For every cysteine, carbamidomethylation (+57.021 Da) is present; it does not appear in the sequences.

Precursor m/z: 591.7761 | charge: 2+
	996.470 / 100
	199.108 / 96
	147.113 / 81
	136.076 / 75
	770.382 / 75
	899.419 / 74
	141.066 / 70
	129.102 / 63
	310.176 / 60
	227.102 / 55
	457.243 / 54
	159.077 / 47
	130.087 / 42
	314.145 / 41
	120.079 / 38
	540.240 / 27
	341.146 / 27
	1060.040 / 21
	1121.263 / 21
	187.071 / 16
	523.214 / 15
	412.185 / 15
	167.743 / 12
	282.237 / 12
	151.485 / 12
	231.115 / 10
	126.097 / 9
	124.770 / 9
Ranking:
1. ADPENAQFYK | 0.99
Modifications: none
Elemental formula: C53H75N13O18
Precursor error: +2.0 ppm
Cleavages seen: 6 of 9
Residues the ladder does not order: A1-D2, N5-Q7
Annotation: 120.079 F immonium, 129.102 y1-H2O, 130.087 y1-NH3, 136.076 Y immonium, 147.113 y1, 159.077 a2, 187.071 b2, 199.108 int PE-CO, 227.102 int PE, 310.176 y2, 314.145 int NAQ, 341.146 int PEN, 412.185 int PENA, 457.243 y3, 540.240 int PENAQ, 770.382 y6, 899.419 y7, 996.470 y8

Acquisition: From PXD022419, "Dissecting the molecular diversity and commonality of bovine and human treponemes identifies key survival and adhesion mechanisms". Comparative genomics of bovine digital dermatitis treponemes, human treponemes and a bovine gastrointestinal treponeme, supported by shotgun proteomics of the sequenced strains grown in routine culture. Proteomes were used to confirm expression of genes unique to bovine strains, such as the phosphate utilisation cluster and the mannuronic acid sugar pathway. Experimental condition: organism: Treponema pedis; material: cell pellet. Protease used: trypsin. Acquired on Q Exactive.